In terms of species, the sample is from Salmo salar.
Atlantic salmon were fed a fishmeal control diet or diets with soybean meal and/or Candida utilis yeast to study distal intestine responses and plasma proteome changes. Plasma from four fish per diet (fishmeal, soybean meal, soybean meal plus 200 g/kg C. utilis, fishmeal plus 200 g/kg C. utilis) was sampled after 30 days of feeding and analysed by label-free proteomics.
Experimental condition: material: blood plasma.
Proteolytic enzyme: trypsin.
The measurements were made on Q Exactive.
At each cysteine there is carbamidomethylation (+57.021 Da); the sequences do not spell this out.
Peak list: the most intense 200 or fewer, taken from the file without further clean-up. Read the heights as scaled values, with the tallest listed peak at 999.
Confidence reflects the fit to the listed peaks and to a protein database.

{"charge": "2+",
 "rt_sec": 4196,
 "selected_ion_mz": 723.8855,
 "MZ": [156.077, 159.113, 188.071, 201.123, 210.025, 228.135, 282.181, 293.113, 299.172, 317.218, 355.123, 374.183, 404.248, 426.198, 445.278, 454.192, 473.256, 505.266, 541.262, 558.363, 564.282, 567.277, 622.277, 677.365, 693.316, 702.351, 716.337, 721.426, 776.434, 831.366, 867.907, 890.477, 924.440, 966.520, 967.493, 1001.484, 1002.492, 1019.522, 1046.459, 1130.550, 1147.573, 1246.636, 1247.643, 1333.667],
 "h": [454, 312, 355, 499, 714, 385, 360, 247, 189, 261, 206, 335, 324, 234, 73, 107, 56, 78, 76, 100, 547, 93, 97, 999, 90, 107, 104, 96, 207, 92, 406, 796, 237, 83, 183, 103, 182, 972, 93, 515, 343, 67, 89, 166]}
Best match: ISVQENVLCSAVK (confidence 99%)
Chemical formula: C61H107N17O21S
Matched intensity: 56%
Cleavages seen: 10 of 12
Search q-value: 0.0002
Species: Salmo salar
Observed mass: 1445.756 Da
Order not fixed by the main ion series: A11-K13
What each peak is:
y3: 317.218
y4: 404.248
y5: 564.282
y6: 677.365
y7: 776.434
y8: 890.477
y9: 1019.522
y10: 1147.573
y11: 1246.636
y12: 1333.667
b2: 201.123
b10: 1130.550
y9-NH3: 1002.492
b3-H2O: 282.181
int. VQ: 228.135
y11 M+1: 1247.643